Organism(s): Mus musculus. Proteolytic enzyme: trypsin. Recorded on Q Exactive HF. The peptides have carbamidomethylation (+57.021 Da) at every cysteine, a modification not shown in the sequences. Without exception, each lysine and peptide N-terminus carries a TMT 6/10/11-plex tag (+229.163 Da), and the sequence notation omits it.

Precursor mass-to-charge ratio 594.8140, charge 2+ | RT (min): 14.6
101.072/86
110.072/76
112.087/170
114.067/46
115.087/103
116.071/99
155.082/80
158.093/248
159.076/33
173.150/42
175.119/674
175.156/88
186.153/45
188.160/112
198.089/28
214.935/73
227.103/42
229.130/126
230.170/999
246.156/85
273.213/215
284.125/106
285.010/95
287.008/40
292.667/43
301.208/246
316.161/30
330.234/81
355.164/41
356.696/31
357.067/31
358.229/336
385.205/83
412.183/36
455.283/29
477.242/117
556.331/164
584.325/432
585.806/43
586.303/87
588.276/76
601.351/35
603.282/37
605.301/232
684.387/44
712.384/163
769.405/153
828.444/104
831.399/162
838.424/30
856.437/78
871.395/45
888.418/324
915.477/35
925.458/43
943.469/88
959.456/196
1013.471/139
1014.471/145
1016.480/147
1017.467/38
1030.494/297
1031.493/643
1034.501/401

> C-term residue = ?
It is arginine (R).

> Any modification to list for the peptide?
No, none to report.

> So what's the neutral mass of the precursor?
The m/z less the proton mass (1.00728), all multiplied by 2, is 1187.613 Da.

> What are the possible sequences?
AGPEQGSSAR - 99%

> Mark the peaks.
tag ion at 230.170 | y1 at 175.119 | b4 at 584.325 | b2 at 358.229 | y9 at 888.418 | y1-NH3 at 158.093 | b1 at 301.208 | y6 at 605.301 | a1 at 273.213 | R-NH3 immonium at 112.087 | a4 at 556.331 | b5 at 712.384 | y8 at 831.399 | b6 at 769.405 | y2-NH3 at 229.130 | y5 at 477.242 | int GPE at 284.125 | a7 at 828.444 | b8 at 943.469 | precursor-NH3++ at 586.303 | Q immonium at 101.072 | y2 at 246.156 | a2 at 330.234 | int GP at 155.082 | b7 at 856.437 | y6-NH3 at 588.276 | y9-NH3 at 871.395 | a5 at 684.387 | b8-H2O at 925.458 | precursor-H2O++ at 585.806 | int PE at 227.103 | int PEQ at 355.164 | int GPEQ at 412.183 | a8 at 915.477 | int SA at 159.076 | b7-H2O at 838.424 | y3-NH3 at 316.161 | b3 at 455.283

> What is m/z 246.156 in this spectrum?
Peak m/z 246.156 -> y2: the last 2 residues (AR), charge 1+.

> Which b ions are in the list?
b1, b2, b3, b4, b5, b6, b7 and b8.

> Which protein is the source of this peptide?
EH domain-binding protein 1-like protein 1 (Ehbp1l1, Q99MS7), residues 511 to 520.